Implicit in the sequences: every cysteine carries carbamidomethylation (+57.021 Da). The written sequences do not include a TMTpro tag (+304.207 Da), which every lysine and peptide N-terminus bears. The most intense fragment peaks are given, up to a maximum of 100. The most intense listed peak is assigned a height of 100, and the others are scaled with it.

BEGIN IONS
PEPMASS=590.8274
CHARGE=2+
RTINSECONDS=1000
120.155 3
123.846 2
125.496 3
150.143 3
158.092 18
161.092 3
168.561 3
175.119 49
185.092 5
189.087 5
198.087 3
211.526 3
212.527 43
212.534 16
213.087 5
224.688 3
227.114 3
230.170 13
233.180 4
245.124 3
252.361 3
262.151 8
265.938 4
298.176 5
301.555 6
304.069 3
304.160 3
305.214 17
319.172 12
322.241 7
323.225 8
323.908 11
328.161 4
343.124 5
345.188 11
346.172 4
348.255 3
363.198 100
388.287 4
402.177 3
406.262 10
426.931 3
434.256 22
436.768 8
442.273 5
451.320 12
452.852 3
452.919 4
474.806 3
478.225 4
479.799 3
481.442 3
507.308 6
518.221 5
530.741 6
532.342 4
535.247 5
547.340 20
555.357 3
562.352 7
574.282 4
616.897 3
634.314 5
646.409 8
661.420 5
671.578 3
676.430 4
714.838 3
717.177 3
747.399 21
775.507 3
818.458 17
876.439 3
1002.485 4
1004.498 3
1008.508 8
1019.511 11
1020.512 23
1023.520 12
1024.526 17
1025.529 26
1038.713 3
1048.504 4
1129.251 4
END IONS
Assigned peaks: 175.119 [y1+ +R], 262.151 [y2+ +S], 363.198 [y3+ +T], 478.225 [y4+ +D], 535.247 [y5+ +G], 634.314 [y6+ +V], 747.399 [y7+ +L], 434.256 [b1+ +E], 547.340 [b2+ +L], 646.409 [b3+ +V], 818.458 [b5+ +GD], 158.092 [y1-NH3+], 245.124 [y2-NH3+], 345.188 [y3-H2O+], 346.172 [y3-NH3+], 518.221 [y5-NH3+], 406.262 [a1+], 161.092 [internal TS-CO], 189.087 [internal TS], 305.214 [intact tag]
Top hit: ELVGDTSR [99%]
Formula: C43[13C]7H86N12[15N]2O18 | Mass error: -1.5 ppm | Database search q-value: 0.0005 | Protein match: Protein naked cuticle homolog (Nod2, D4A5W3) | Residues: 65-72 | Taxon: Rattus norvegicus | Precursor neutral mass: 1179.640 Da

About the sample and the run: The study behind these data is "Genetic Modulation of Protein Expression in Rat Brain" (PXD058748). The sample was obtained from Rattus norvegicus. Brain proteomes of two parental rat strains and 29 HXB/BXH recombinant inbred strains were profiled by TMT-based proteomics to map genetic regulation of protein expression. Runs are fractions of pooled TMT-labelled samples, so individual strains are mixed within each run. Conditions of this sample: material: whole brain. Peptides were generated by digestion with trypsin. Instrument: Orbitrap Fusion, HCD.